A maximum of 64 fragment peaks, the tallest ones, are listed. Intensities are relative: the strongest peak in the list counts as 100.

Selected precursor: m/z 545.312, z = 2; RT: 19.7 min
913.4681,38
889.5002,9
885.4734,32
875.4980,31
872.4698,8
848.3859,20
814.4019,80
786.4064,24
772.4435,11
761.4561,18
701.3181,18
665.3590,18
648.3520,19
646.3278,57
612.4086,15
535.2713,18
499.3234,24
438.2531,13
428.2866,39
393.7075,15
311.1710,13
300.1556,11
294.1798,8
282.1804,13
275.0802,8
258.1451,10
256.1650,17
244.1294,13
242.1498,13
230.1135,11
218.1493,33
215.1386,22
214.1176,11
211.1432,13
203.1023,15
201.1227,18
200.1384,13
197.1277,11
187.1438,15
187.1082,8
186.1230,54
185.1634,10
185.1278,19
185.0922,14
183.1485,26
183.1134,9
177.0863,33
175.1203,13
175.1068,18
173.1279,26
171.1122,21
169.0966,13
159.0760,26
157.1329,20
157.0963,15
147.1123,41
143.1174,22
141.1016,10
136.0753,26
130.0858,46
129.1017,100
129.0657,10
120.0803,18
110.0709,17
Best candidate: VTQLITTDAK [very high, 99%]
PTMs: none; Theoretical neutral mass: 1088.6077 Da; Share of listed intensity explained: 25%; Neutral mass: 1088.609 Da; Termini: one end was not made by the enzyme
Interpreted peaks: 147.11 y1, 218.15 y2, 535.27 y5, 648.35 y6, 889.50 y8, 201.12 b2, 872.47 b8, 129.10 y1-H2O, 130.09 y1-NH3, 200.14 y2-H2O, 183.11 b2-H2O, 311.17 b3-H2O, 173.13 a2

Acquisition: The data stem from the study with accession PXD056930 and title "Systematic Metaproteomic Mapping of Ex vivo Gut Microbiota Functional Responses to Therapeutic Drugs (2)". Sample conditions: organism: human gut metagenome; material: feces (ex vivo cultured gut microbiota). Peptides were produced with trypsin as the protease. The instrument in this experiment was Orbitrap Exploris 480; ions were fragmented by HCD.